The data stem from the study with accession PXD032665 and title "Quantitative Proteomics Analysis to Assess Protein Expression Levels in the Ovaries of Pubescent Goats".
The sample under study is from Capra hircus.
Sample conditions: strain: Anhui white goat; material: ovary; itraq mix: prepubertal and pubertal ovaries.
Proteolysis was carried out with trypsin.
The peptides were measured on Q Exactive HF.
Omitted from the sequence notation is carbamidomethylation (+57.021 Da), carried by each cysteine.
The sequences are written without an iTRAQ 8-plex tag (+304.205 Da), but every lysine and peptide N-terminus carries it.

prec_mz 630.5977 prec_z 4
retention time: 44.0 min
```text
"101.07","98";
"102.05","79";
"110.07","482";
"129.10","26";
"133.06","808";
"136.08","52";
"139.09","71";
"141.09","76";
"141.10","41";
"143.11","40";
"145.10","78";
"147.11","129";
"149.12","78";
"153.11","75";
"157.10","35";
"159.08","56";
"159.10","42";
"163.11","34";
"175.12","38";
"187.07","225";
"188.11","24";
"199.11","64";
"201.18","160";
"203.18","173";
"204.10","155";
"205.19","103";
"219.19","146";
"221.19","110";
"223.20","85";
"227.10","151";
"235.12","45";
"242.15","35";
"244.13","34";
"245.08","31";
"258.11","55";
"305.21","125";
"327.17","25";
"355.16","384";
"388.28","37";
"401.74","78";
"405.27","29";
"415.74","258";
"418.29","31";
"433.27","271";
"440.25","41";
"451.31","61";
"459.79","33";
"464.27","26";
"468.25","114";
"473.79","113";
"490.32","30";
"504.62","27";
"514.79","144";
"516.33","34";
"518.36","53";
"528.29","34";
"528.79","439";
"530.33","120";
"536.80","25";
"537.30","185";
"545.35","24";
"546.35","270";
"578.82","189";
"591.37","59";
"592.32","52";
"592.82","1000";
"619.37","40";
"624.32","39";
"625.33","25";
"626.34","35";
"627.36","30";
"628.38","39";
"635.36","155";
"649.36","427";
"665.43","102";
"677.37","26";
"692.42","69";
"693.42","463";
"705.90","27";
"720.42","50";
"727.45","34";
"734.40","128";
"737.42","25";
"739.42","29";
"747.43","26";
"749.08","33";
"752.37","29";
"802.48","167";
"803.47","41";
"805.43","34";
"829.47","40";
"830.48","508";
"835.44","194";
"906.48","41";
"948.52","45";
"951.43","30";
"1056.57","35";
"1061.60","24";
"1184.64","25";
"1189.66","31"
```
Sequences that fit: {"QLFHPEQLITGKEDAAN": 0.99}
Elemental formula: C98[13C]14H179N29[15N]2O34 | Monoisotopic mass: 2518.3641 Da | Mass error: -1.0 ppm | Matched intensity: 66% | Bond coverage: 12 of 16 | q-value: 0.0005 | Order not fixed by the main ion series: T10-D14
Annotated peaks: 101.07 = Imm-Q; 102.05 = Imm-E; 110.07 = Imm-H; 133.06 = y1+; 159.08 = internal TG; 187.07 = y2-NH3+; 199.11 = internal PE-CO; 204.10 = y2+; 227.10 = internal PE; 235.12 = internal HP; 242.15 = internal QL; 245.08 = internal ED; 258.11 = y3-NH3+; 305.21 = intact tag; 355.16 = internal PEQ; 405.27 = a1+; 415.74 = b4++; 433.27 = b1+; 464.27 = b5++; 468.25 = internal PEQL; 490.32 = internal GK; 518.36 = a2+; 528.79 = b6++; 546.35 = b2+; 591.37 = internal TGK; 592.82 = b7++; 619.37 = internal GKE; 626.34 = parent-NH3++++; 649.36 = b8++; 665.43 = a3+; 677.37 = internal KED; 693.42 = b3+; 705.90 = b9++; 720.42 = internal TGKE; 734.40 = internal GKED; 747.43 = b10-H2O++; 749.08 = b14+++; 802.48 = a4+; 830.48 = b4+; 1056.57 = b6+; 1184.64 = b7+